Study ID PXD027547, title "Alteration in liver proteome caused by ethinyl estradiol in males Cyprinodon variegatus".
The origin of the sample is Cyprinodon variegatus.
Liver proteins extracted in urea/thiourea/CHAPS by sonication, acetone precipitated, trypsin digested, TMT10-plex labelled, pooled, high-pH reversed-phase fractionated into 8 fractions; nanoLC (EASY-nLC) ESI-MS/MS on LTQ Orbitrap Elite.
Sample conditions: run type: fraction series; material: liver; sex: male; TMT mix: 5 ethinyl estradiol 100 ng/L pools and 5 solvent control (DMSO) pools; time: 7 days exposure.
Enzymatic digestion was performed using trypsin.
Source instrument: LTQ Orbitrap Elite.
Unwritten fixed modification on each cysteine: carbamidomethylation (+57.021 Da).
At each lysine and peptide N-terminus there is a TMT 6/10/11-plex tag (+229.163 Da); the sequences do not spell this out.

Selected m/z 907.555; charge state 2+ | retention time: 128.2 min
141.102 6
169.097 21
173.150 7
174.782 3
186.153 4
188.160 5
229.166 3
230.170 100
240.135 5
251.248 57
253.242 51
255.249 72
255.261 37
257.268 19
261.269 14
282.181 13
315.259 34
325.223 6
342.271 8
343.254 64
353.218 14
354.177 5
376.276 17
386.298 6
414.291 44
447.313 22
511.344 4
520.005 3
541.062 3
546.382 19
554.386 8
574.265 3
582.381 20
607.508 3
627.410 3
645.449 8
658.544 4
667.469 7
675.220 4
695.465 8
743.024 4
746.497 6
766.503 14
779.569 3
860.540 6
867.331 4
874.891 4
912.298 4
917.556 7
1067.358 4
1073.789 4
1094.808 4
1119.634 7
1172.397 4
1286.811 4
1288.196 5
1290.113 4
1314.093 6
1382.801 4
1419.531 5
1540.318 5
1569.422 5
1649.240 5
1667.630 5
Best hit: IAPAIAMGNTVVAK (firm)
PTMs: only the fixed ones; Theoretical neutral mass: 1813.0901 Da; Explained intensity: 51%; From protein: Aldehyde dehydrogenase 8 family, member A1 (A0A3Q2C7C0); Location: 144-157; Taxon: Cyprinodon variegatus; Stretches of unproven order: none
Marked peaks: 376.28 [y1] | 447.31 [y2] | 546.38 [y3] | 645.45 [y4] | 746.50 [y5] | 860.54 [y6] | 917.56 [y7] | 1119.63 [y9] | 343.25 [b1] | 414.29 [b2] | 511.34 [b3] | 582.38 [b4] | 695.47 [b5] | 766.50 [b6] | 1382.80 [y12-H2O] | 315.26 [a1] | 386.30 [a2] | 554.39 [a4] | 667.47 [a5] | 240.14 [internal APA] | 282.18 [internal PAI] | 353.22 [internal APAI] | 230.17 [whole tag]